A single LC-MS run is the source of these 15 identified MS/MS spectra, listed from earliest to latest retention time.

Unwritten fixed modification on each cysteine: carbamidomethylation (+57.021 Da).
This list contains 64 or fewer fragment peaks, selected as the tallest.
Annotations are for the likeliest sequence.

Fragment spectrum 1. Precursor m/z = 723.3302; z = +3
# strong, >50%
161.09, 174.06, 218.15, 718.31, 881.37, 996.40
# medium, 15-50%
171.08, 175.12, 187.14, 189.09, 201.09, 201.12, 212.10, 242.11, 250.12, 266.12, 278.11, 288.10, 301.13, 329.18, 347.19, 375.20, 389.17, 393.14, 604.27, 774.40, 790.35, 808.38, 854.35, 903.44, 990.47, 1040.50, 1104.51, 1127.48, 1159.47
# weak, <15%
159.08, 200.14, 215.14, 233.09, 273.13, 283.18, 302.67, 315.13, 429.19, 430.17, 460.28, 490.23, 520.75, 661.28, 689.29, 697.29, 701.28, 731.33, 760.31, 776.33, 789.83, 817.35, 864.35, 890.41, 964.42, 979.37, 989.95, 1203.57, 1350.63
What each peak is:
218.15: y2 +AK
347.19: y3 +E
460.28: y4 +I
774.40: y7 +ANE
903.44: y8 +E
1040.50: y9 +H
520.75: y9 2+
1203.57: y10 +Y
1350.63: y11 +F
808.38: y13 2+ +HQ
989.95: y16 2+ +AEY
189.09: b2 +TS
389.17: b4 +AE
689.29: b6 +YH
817.35: b7 +Q
964.42: b8 +F
1127.48: b9 +Y
697.29: b11 2+ +HE
789.83: b13 2+ +AN
854.35: b14 2+ +E
200.14: y2-H2O
201.12: y2-NH3
329.18: y3-H2O
731.33: y12-NH3 2+
171.08: b2-H2O
242.11: b3-H2O
161.09: a2
159.08: internal SA
201.09: internal AE
266.12: internal HQ
273.13: internal YH-CO
301.13: internal YH
315.13: internal EAN
429.19: internal YHQ
430.17: internal EYH
Peptide candidates:
1. TSAEYHQFYHEANEIEAK as its M+1 isotope, confident
Modifications: none
Backbone bonds with an ion: 13 of 17
Protein: Expressed conserved protein (EmuJ_000701500, A0A068Y8B9)
Precursor neutral mass: 2166.969 Da (M+1 peak)
Residues whose order the peaks leave open: T1-S2, A3-E4, A12-N13, A17-K18

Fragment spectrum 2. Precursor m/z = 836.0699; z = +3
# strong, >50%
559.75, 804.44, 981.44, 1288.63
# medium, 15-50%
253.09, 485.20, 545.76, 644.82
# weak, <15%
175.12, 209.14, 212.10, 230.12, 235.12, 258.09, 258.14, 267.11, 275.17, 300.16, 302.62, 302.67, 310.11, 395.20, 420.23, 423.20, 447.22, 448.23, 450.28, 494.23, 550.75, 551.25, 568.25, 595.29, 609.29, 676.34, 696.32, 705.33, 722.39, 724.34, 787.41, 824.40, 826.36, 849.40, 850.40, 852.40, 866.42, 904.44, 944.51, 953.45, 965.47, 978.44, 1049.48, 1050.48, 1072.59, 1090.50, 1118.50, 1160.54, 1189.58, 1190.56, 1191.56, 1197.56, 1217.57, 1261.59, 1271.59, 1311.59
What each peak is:
450.28: y3 +FRK
804.44: y6 +PQE
1191.56: y11
1288.63: y12 +P
644.82: y12 2+
253.09: b2 +HD
310.11: b3 +G
423.20: b4 +L
212.10: b4 2+
494.23: b5 +A
551.25: b6 +G
705.33: b8 +PG
852.40: b9 +F
981.44: b10 +E
1118.50: b11 +H
559.75: b11 2+
1217.57: b12 +V
609.29: b12 2+
787.41: y6-NH3
1271.59: y12-NH3
550.75: b11-H2O 2+
395.20: a4
953.45: a10
1090.50: a11
1189.58: a12
267.11: internal EH
485.20: internal PGGSAD
568.25: internal PGFEH
Peptide candidates:
1. HDGLAGPGFEHVPGGSADPQEFRK as its M+1 isotope, confident
Modifications: none
Backbone bonds with an ion: 13 of 23
Protein: Glycoside hydrolase subgroup catalytic core (EmuJ_000059500, A0A087VXG1)
Precursor neutral mass: 2505.188 Da (M+1 peak)
Residues whose order the peaks leave open: H1-D2, P7-G8, G14-D18, P19-E21, F22-K24

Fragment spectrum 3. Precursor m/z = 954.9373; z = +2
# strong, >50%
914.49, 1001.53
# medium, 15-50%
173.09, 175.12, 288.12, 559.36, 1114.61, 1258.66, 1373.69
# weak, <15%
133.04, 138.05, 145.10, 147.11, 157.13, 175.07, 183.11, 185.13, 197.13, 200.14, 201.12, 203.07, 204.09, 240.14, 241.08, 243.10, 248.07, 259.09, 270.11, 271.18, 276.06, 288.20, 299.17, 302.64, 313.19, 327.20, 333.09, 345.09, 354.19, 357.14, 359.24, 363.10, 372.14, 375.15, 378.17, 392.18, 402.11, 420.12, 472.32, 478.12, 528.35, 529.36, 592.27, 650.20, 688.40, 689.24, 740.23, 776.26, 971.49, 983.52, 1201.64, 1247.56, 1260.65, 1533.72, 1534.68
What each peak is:
175.12: y1 +R
288.20: y2 +L
359.24: y3 +A
472.32: y4 +L
559.36: y5 +S
688.40: y6 +E
914.49: y8 +PE
1001.53: y9 +S
1114.61: y10 +I
1201.64: y11 +S
1258.66: y12 +G
1373.69: y13 +D
1533.72: y14 +C
173.09: b2 +TA
288.12: b3 +D
375.15: b4 +S
650.20: b6 +CD
271.18: y2-NH3
983.52: y9-H2O
270.11: b3-H2O
357.14: b4-H2O
776.26: b8-H2O
145.10: a2
157.13: internal LA-CO
175.07: internal DS-CO
183.11: internal SI-H2O
185.13: internal LA
201.12: internal SI
203.07: internal DS
241.08: internal EE-H2O
248.07: internal SC
259.09: internal EE
276.06: internal CD
333.09: internal CDG
345.09: internal DSC-H2O
363.10: internal DSC
420.12: internal SCDG
478.12: internal DSCD
133.04: immonium C(cam)
Peptide candidates:
1. TADSCDGSISPEESLALR as its M+1 isotope, confident
Modifications: only the fixed ones
Backbone bonds with an ion: 15 of 17
Protein: SUMO-activating enzyme subunit (EmuJ_001145300, A0A068YNS2)
Precursor neutral mass: 1907.860 Da (M+1 peak)
Residues whose order the peaks leave open: T1-A2, P11-E12

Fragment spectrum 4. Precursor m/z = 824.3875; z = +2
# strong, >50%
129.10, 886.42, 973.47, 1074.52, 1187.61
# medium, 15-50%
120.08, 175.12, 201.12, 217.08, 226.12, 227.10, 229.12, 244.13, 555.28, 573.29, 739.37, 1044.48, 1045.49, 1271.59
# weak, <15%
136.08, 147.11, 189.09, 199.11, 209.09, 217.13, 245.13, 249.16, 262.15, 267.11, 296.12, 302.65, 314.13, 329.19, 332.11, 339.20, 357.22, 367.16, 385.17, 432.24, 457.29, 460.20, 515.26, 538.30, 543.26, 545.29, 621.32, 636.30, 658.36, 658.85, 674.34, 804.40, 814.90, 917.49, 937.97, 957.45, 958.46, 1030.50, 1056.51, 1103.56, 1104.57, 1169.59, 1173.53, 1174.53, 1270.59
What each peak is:
175.12: y1 +R
432.24: y3 +WA
886.42: y7
957.45: y8 +A
1044.48: y9 +S
1173.53: y10 +E
1270.59: y11 +P
229.12: b2 +VE
201.12: a2
314.13: internal PES
385.17: internal PESA
120.08: immonium F
958.46: y8 isotope
1045.49: y9 isotope
1174.53: y10 isotope
1271.59: y11 isotope
Peptide candidates:
1. VEFPESAPNNEWAR as its M+2 isotope, confident
Modifications: none
Backbone bonds with an ion: 8 of 13
Protein: 26S proteasome regulatory subunit RPN3 (EmuJ_000395500, A0A068Y3Q4)
Precursor neutral mass: 1646.760 Da (M+2 peak)
Residues whose order the peaks leave open: V1-E2, P8-E11, W12-A13

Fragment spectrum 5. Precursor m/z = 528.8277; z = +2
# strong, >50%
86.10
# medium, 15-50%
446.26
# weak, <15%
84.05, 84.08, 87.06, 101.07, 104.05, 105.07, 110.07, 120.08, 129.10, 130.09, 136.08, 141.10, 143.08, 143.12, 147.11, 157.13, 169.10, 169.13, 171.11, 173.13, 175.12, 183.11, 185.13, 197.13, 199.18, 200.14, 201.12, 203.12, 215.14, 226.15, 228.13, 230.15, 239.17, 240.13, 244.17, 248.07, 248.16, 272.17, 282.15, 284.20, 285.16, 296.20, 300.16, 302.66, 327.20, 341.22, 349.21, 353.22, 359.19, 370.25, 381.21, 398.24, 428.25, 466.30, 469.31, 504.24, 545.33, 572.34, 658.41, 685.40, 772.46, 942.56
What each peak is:
147.11: y1 +K
248.16: y2 +T
349.21: y3 +T
446.26: y4 +P
545.33: y5 +V
658.41: y6 +I
772.46: y7 +N
942.56: y9 +GL
171.11: b2 +LG
284.20: b3 +L
398.24: b4 +N
129.10: y1-H2O
130.09: y1-NH3
230.15: y2-H2O
428.25: y4-H2O
381.21: b4-NH3
143.12: a2
370.25: a4
169.13: internal VP-CO
197.13: internal VP
200.14: internal LN-CO
228.13: internal LN
282.15: internal PTT-H2O
285.16: internal GLN
300.16: internal PTT
327.20: internal NIV
84.08: immonium K-NH3
86.10: immonium L/I
87.06: immonium N
Peptide candidates:
1. LGLNIVPTTK as its M+1 isotope, confident
Modifications: none
Backbone bonds with an ion: 9 of 9
Protein: Phosphatidylinositol 4-kinase type 2 (EmuJ_000947500, A0A068YHU8)
Precursor neutral mass: 1055.641 Da (M+1 peak)
Residues whose order the peaks leave open: none

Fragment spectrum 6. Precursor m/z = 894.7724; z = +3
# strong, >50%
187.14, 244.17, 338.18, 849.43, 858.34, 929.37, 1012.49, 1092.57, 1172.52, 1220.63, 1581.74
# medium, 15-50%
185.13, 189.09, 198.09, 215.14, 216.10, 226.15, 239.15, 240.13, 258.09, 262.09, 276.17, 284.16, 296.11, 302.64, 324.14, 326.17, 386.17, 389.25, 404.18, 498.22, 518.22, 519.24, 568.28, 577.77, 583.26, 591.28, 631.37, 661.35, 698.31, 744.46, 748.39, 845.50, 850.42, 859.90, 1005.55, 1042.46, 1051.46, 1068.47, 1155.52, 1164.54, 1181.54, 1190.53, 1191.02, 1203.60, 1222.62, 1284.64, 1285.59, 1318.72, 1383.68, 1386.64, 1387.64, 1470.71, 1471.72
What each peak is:
244.17: y2 +PK
661.35: y7
748.39: y8 +S
849.43: y9 +T
1012.49: y10 +Y
1172.52: y11 +C
1285.59: y12 +I
1386.64: y13 +T
1068.47: b10
1181.54: b11 +L
591.28: b11 2+
226.15: y2-H2O
1155.52: y22-NH3 2+
239.15: b2-H2O
240.13: b2-NH3
1051.46: b10-NH3
1164.54: b11-NH3
326.17: internal PLD
498.22: internal PLDGD
583.26: internal PCPLD
1387.64: y13 isotope
Peptide candidates:
1. QKPCPLDGDGLITICYTSGTTGTPK as its M+2 isotope, fairly confident
Modifications: only the fixed ones
Backbone bonds with an ion: 10 of 24
Protein: long-chain-fatty-acid--CoA ligase (EmuJ_000457800, A0A068Y2K8)
Precursor neutral mass: 2681.295 Da (M+2 peak)
Residues whose order the peaks leave open: Q1-G10, G19-T23, P24-K25

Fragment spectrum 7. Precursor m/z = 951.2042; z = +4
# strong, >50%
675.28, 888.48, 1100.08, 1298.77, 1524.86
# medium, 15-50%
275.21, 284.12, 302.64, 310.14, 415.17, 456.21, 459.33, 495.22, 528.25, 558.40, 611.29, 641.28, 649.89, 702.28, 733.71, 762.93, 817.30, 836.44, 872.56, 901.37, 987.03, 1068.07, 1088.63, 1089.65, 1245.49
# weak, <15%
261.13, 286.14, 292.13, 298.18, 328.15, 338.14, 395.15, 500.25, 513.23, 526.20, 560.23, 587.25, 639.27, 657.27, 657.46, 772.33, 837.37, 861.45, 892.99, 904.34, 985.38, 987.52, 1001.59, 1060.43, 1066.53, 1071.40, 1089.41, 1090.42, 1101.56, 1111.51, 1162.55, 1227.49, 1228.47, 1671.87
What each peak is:
275.21: y2 +KK
459.33: y4 +AL
558.40: y5 +V
657.46: y6 +V
872.56: y8 +SQ
1001.59: y9 +E
1088.63: y10 +S
1298.77: y12 +PI
649.89: y12 2+
1524.86: y14 +PE
762.93: y14 2+
1671.87: y15 +M(+15.99)
836.44: y15 2+
892.99: y16 2+ +L
987.03: y18 2+ +GM
1100.08: y20 2+ +PE
733.71: y20 3+
513.23: b5
641.28: b6 +Q
772.33: b7 +M
1089.41: b10 +DDS
1245.49: b12 +VG
1068.07: y20-CH4SO 2+
495.22: b5-H2O
1071.40: b10-H2O
1227.49: b12-H2O
1228.47: b12-NH3
261.13: internal LM(+15.99)
284.12: internal PEG
286.14: internal GVE
298.18: internal PIS
310.14: internal PTE-H2O
328.15: internal PTE
415.17: internal PEGM
528.25: internal PEGML
587.25: internal PTEQM
675.28: internal PEGMLM(+15.99)
702.28: internal PTEQMD
1090.42: b10 isotope
Peptide candidates:
1. ANPTEQMDDSVGVEEPEGMLM(+15.99)PEPISESQVVALKK as its M+1 isotope, confident
Modifications: oxidation on M21
Backbone bonds with an ion: 18 of 34
Protein: Calpain A (EmuJ_000911200, A0A068Y9K5)
Precursor neutral mass: 3800.788 Da (M+1 peak)
Residues whose order the peaks leave open: A1-E5, D8-S10, V11-G12, V13-E15, P16-E17, G18-M19, P22-E23, P24-I25, S28-Q29, A32-L33

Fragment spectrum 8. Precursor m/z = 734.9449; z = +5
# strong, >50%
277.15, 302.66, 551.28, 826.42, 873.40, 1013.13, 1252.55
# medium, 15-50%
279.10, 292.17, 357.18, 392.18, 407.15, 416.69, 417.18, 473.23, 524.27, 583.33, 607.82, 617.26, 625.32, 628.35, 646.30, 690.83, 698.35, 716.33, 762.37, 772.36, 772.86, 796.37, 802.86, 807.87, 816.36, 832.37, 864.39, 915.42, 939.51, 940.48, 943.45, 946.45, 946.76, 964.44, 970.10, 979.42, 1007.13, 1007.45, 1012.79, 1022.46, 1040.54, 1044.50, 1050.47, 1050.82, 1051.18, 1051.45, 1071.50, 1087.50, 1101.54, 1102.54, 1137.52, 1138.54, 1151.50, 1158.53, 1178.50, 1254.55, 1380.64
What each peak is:
524.27: y4
625.32: y5 +T
762.37: y6 +H
1022.46: y8 +ME
1151.50: y9 +E
1252.55: y10 +T
1380.64: y11 +K
690.83: y11 2+
772.36: y12 2+ +Y
807.87: y13 2+ +A
873.40: y14 2+ +M
1087.50: y18 2+
970.10: y24 3+
1012.79: y25 3+ +Q
277.15: b2 +LY
392.18: b3 +D
864.39: y14-H2O 2+
357.18: internal DQL
407.15: internal YDQ
772.86: y12 2+ isotope
1013.13: y25 3+ isotope
Peptide candidates:
1. LYDQLQAYRDQTAEDLMAYKTEMEHTFETK as its M+2 isotope, fairly confident
Modifications: none
Backbone bonds with an ion: 15 of 29
Protein: Lamin dm0 (EmuJ_000973500, A0A068YB74)
Precursor neutral mass: 3669.688 Da (M+2 peak)
Residues whose order the peaks leave open: L1-Y2, Q4-L5, A7-T12, A13-L16, M23-E24, F27-K30

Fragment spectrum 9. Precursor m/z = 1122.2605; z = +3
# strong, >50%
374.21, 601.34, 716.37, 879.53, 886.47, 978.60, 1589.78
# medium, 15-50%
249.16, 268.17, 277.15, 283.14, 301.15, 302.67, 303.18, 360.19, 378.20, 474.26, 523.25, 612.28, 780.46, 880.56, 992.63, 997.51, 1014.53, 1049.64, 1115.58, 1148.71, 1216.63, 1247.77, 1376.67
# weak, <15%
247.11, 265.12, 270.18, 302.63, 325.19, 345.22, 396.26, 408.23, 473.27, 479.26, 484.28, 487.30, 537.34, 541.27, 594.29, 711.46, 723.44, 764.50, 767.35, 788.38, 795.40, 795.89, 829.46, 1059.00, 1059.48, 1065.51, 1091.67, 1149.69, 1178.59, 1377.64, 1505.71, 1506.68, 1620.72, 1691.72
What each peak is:
303.18: y2 +QR
374.21: y3 +A
487.30: y4 +L
601.34: y5 +N
716.37: y6 +D
829.46: y7 +L
886.47: y8 +G
1014.53: y9 +Q
1115.58: y10 +T
1216.63: y11 +T
1376.67: y12 +C
1505.71: y13 +E
1620.72: y14 +D
1059.00: y20 2+
270.18: b3 +GVL
537.34: b6 +PGI
764.50: b8 +KV
879.53: b9 +D
1049.64: b11 +LG
1148.71: b12 +V
1247.77: b13 +V
997.51: y9-NH3
268.17: internal LPG
325.19: internal PLGG
396.26: internal PGIK
Peptide candidates:
1. GVLPGIKVDLGVVPLGGTADECTTQGLDNLAQR as its M+1 isotope, confident
Modifications: only the fixed ones
Backbone bonds with an ion: 20 of 32
Precursor neutral mass: 3363.760 Da (M+1 peak)
Residues whose order the peaks leave open: G1-L3, P4-I6, K7-V8, L10-G11, P14-A19, Q32-R33

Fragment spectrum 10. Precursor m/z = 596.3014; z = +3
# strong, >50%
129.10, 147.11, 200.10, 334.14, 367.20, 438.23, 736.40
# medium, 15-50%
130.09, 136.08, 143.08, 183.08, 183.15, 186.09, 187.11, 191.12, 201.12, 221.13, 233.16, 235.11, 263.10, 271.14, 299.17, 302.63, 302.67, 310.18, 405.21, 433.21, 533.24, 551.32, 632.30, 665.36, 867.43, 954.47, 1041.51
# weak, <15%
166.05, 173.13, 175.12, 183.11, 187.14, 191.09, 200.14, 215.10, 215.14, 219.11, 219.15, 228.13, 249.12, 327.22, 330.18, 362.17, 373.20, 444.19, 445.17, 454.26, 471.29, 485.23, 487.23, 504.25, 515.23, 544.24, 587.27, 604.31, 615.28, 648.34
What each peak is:
147.11: y1 +K
310.18: y2 +Y
367.20: y3 +G
438.23: y4 +A
551.32: y5 +I
665.36: y6 +N
736.40: y7 +A
867.43: y8 +M
954.47: y9 +S
1041.51: y10 +S
200.10: b2 +AQ
271.14: b3 +A
533.24: b5 +FD
632.30: b6 +V
129.10: y1-H2O
130.09: y1-NH3
648.34: y6-NH3
183.08: b2-NH3
515.23: b5-H2O
615.28: b6-NH3
604.31: a6
173.13: internal LS-CO
183.11: internal LS-H2O
186.09: internal AN
187.11: internal DV-CO
191.12: internal AF-CO
200.14: internal NI-CO
201.12: internal LS
215.10: internal DV
219.11: internal AF
228.13: internal NI
235.11: internal FD-CO
263.10: internal FD
299.17: internal ANI
334.14: internal AFD
362.17: internal FDV
405.21: internal IAGY
433.21: internal AFDV
136.08: immonium Y
Peptide candidates:
1. AQAFDVLSSMANIAGYK as its M+1 isotope, confident
Modifications: none
Backbone bonds with an ion: 14 of 16
Protein: NAD(P) transhydrogenase, mitochondrial (A0A068Y5L2)
Precursor neutral mass: 1785.882 Da (M+1 peak)
Residues whose order the peaks leave open: A1-Q2, F4-D5

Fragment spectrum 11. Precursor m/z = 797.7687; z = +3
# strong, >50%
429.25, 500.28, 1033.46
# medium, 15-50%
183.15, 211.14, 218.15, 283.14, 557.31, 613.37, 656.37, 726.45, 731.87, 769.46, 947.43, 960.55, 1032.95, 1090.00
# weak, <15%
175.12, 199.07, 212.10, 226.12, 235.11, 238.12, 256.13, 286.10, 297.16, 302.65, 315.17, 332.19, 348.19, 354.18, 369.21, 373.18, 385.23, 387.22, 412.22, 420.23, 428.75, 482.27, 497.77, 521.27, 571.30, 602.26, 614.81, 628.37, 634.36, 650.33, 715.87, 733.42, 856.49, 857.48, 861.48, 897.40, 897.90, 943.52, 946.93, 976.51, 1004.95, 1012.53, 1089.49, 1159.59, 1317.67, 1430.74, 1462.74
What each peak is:
218.15: y2 +AK
332.19: y3 +N
429.25: y4 +P
500.28: y5 +A
613.37: y6 +L
726.45: y7 +L
960.55: y9 +YA
373.18: b3 +RTD
557.31: b5 +AI
656.37: b6 +V
769.46: b7 +L
385.23: b7 2+
856.49: b8 +S
428.75: b8 2+
943.52: b9 +S
1159.59: b11 +SE
1317.67: b13 +SA
1430.74: b14 +L
715.87: b14 2+
315.17: y3-NH3
412.22: y4-NH3
420.23: b8-NH3 2+
571.30: b11-H2O 2+
614.81: b12-H2O 2+
650.33: b13-H2O 2+
212.10: internal PN
235.11: internal YA
283.14: internal APN
348.19: internal ALY
354.18: internal APNA
387.22: internal VLSS
Peptide candidates:
1. RTDAIVLSSSESALYALLAPNAK as its M+1 isotope, confident
Modifications: none
Backbone bonds with an ion: 15 of 22
Protein: T-cell immunomodulatory protein (tip, S0ERX7)
Precursor neutral mass: 2390.284 Da (M+1 peak)
Residues whose order the peaks leave open: R1-D3, A4-I5, S10-E11, S12-A13, Y15-A16, A22-K23

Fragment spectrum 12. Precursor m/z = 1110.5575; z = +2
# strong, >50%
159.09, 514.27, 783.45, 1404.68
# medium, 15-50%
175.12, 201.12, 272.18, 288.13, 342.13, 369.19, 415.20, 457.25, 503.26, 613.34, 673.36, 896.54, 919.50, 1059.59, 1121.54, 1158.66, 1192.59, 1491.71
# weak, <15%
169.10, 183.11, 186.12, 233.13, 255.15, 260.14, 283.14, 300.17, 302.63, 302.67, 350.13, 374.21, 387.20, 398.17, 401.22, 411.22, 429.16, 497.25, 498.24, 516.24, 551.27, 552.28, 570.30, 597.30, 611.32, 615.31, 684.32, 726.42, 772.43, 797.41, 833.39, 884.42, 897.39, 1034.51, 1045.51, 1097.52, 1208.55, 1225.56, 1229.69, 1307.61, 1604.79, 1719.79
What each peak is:
175.12: y1 +R
374.21: y3 +QA
503.26: y4 +E
673.36: y6 +AV
772.43: y7 +V
919.50: y8 +F
1034.51: y9 +D
1121.54: y10 +S
1192.59: y11 +A
1307.61: y12 +D
1404.68: y13 +P
1491.71: y14 +S
1604.79: y15 +L
1719.79: y16 +D
201.12: b2 +VT
387.20: b3 +W
615.31: b5 +LD
552.28: y10-H2O 2+
183.11: b2-H2O
369.19: b3-H2O
597.30: b5-H2O
797.41: b7-H2O
260.14: internal TW-CO
272.18: internal WL-CO
288.13: internal TW
300.17: internal WL
350.13: internal SDF
401.22: internal TWL
415.20: internal WLD
516.24: internal TWLD
159.09: immonium W
Peptide candidates:
1. VTWLDLSPDASDFVAVEQAR as its M+1 isotope, confident
Modifications: none
Backbone bonds with an ion: 16 of 19
Protein: Extended synaptotagmin 2 (EmuJ_000810900, A0A068YDW2)
Precursor neutral mass: 2219.100 Da (M+1 peak)
Residues whose order the peaks leave open: V1-T2, A15-V16, Q18-A19

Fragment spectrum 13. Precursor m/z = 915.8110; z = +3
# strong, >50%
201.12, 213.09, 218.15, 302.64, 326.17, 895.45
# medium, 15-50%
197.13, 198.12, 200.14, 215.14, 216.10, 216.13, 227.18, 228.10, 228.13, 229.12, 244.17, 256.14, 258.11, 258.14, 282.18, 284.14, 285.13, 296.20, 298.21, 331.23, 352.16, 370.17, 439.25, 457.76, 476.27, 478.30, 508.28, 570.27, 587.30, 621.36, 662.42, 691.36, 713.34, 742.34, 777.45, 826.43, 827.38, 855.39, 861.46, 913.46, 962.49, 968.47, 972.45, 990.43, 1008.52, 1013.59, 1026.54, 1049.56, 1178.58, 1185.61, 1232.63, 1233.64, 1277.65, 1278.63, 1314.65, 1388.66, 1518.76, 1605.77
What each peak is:
218.15: y2 +AK
331.23: y3 +I
478.30: y4 +F
296.20: y5 2+ +I
662.42: y6 +A
777.45: y7 +D
457.76: y8 2+ +H
1013.59: y9 +V
1185.61: y11 +GD
1314.65: y12 +E
1518.76: y14 +GF
1605.77: y15 +S
713.34: b7
826.43: b8 +I
913.46: b9 +S
1026.54: b10 +I
200.14: y2-H2O
201.12: y2-NH3
370.17: b4-H2O
895.45: b9-H2O
1008.52: b10-H2O
258.14: internal ISG
326.17: internal PDL
352.16: internal DVH
439.25: internal PDLI
Peptide candidates:
1. DGSKPDLISIISGFEGDVHDAIFIAK as its M+1 isotope, confident
Modifications: none
Backbone bonds with an ion: 16 of 25
Protein: WD40 repeat and fyve domain containing protein (EmuJ_000727500, A0A068Y5A3)
Precursor neutral mass: 2744.411 Da (M+1 peak)
Residues whose order the peaks leave open: D1-L7, G13-F14, G16-D17, A25-K26

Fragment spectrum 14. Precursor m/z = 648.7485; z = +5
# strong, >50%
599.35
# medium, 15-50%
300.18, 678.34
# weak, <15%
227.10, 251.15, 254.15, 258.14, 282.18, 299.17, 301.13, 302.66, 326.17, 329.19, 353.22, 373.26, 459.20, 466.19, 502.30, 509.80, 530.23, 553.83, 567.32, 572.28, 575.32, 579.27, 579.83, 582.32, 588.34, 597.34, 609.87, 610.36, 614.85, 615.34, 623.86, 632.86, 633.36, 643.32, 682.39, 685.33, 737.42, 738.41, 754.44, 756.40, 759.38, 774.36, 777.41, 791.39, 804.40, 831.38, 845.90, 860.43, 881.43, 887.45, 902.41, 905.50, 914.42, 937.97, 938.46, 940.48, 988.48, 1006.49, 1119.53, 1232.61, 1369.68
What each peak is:
373.26: y3 +VVR
502.30: y4 +E
599.35: y5 +P
300.18: y5 2+
759.38: y6 +C
860.43: y7 +T
988.48: y8 +Q
1119.53: y9 +M
1232.61: y10 +L
1369.68: y11 +H
685.33: y11 2+
845.90: y14 2+ +SAY
881.43: y15 2+ +A
937.97: y16 2+ +L
299.17: b3 +QAV
754.44: b7
553.83: b11 2+
597.34: b12 2+ +S
632.86: b13 2+ +A
682.39: b14 2+ +V
582.32: y5-NH3
737.42: b7-NH3
905.50: b9-NH3
509.80: b10-NH3 2+
588.34: b12-H2O 2+
623.86: b13-H2O 2+
227.10: internal PE
251.15: internal HL
258.14: internal SAV
282.18: internal LPA
301.13: internal YH
326.17: internal PEV
353.22: internal PAIA
459.20: internal SAYH
938.46: y16 2+ isotope
Peptide candidates:
1. QAVVDKLPAIASAVLASAYHLMQTCPEVVR as its M+2 isotope, confident
Modifications: only the fixed ones
Backbone bonds with an ion: 17 of 29
Protein: Coatomer subunit gamma (EmuJ_000129600, A0A087VZ69)
Precursor neutral mass: 3238.706 Da (M+2 peak)
Residues whose order the peaks leave open: Q1-V3, V4-L7, P8-A11, S17-Y19, V28-R30

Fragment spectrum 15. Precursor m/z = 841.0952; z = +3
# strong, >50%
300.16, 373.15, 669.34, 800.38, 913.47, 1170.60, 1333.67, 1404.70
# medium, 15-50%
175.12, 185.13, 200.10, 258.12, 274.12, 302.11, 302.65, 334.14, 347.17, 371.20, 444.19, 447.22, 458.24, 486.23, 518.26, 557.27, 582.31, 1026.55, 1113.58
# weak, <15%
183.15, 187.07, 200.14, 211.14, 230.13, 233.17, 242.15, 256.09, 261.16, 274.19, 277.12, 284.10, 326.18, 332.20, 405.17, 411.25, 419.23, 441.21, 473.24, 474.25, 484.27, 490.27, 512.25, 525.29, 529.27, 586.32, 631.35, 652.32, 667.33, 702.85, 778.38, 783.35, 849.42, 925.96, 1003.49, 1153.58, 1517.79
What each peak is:
175.12: y1 +R
274.19: y2 +V
411.25: y3 +H
525.29: y4 +N
582.31: y5 +G
669.34: y6 +S
800.38: y7 +M
913.47: y8 +L
1026.55: y9 +L
1113.58: y10 +S
1170.60: y11 +G
1333.67: y12 +Y
667.33: y12 2+
1404.70: y13 +A
702.85: y13 2+
1517.79: y14 +L
925.96: y17 2+ +GEF
185.13: b2 +LA
300.16: b3 +D
486.23: b4 +W
557.27: b5 +A
1003.49: b9
652.32: y6-NH3
1153.58: y11-NH3
458.24: a4
529.27: a5
187.07: internal AD
230.13: internal WA-CO
233.17: internal FL-CO
242.15: internal ALG
258.12: internal WA
261.16: internal FL
274.12: internal DW-CO
277.12: internal EF
302.11: internal DW
332.20: internal FLA
334.14: internal GEF
373.15: internal ADW
444.19: internal ADWA
447.22: internal LGEF
Peptide candidates:
1. LADWALGEFLAYGSLLMSGNHVR as its M+1 isotope, confident
Modifications: none
Backbone bonds with an ion: 19 of 22
Protein: 2-oxoglutarate dehydrogenase, mitochondrial (EmuJ_000429700, A0A068XXW5)
Precursor neutral mass: 2520.264 Da (M+1 peak)
Residues whose order the peaks leave open: L1-A2, G7-F9

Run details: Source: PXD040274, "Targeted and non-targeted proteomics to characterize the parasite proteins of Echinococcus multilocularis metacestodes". The sample derives from Echinococcus multilocularis. Sample details: material: metacestode vesicle tissue; method: nanoLC C18, Q Exactive, data-dependent label-free. The proteins had been digested by trypsin. Fragmentation mode: HCD.